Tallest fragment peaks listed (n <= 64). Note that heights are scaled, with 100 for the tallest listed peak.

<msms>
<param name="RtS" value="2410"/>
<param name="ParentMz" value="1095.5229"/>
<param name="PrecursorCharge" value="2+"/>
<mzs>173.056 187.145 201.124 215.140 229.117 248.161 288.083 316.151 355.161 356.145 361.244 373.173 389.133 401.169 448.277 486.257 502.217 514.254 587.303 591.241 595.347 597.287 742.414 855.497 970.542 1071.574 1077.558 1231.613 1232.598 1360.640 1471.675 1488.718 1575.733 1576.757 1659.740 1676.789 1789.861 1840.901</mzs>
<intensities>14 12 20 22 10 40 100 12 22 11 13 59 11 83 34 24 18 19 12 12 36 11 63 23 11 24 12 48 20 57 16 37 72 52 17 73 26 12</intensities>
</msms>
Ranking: {"GDDILTSQEC[Carbamidomethyl]TDIFFSITK": "99%"}
Backbone bonds with an ion: 16 of 18; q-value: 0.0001; Measured neutral mass: 2189.031 Da
Marked peaks:
| m/z | ion |
|---|---|
| 173.06 | b2 |
| 187.15 | internal LT-CO |
| 201.12 | internal SI |
| 215.14 | internal LT |
| 229.12 | internal DI |
| 248.16 | y2 |
| 288.08 | b3 |
| 361.24 | y3 |
| 373.17 | a4 |
| 401.17 | b4 |
| 448.28 | y4 |
| 486.26 | a5 |
| 514.25 | b5 |
| 595.35 | y5 |
| 597.29 | b6-H2O |
| 742.41 | y6 |
| 855.50 | y7 |
| 970.54 | y8 |
| 1071.57 | y9 |
| 1231.61 | y10 |
| 1360.64 | y11 |
| 1471.68 | y12-NH3 |
| 1488.72 | y12 |
| 1575.73 | y13 |
| 1659.74 | y14-NH3 |
| 1676.79 | y14 |
| 1789.86 | y15 |

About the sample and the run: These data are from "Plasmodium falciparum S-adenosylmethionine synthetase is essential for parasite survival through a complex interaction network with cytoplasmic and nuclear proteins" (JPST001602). Biotin labelling (50 µM); streptavidin bead enrichment; SP3 tryptic digestion; nanoLC on HSS-T3 C18 with a 40-min gradient; Orbitrap Exploris 480 positive-mode DDA Top10; label-free quantification in MaxQuant; three technical replicates. The sample: organism: Plasmodium falciparum; strain: NF54; extract: streptavidin pull-down of biotinylated proteins; method: nanoLC-MS/MS Orbitrap Exploris 480 DDA positive mode. Protein cleavage by trypsin. Precursors were fragmented using HCD.